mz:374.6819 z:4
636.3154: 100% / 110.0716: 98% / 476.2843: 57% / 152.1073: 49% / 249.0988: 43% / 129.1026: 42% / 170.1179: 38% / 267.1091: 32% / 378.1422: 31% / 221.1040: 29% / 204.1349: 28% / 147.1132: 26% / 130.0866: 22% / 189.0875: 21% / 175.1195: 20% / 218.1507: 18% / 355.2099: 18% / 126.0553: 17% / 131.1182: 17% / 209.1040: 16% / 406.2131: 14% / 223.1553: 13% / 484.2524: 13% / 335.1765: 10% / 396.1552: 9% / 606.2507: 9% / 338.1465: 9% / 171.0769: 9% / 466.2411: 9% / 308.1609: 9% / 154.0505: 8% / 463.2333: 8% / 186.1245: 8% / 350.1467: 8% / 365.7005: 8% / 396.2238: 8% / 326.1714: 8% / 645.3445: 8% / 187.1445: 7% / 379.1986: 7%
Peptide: SEEHIDSK(hib)EHAK
Confidence: very low
Peak labels:
mz,ion
147.1132,y(1)
218.1507,y(2)
355.2099,y(3)
484.2524,y(4)
129.1026,y(1)-H2O
130.0866,y(1)-NH3
466.2411,y(4)-H2O
189.0875,a(2)
338.1465,EHA internal
110.0716,imm(H)

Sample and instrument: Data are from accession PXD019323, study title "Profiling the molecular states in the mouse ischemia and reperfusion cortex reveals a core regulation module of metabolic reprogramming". The sample is from Mus musculus. Cleaved with trypsin. Precursors were fragmented using HCD; instrument: Q Exactive Plus.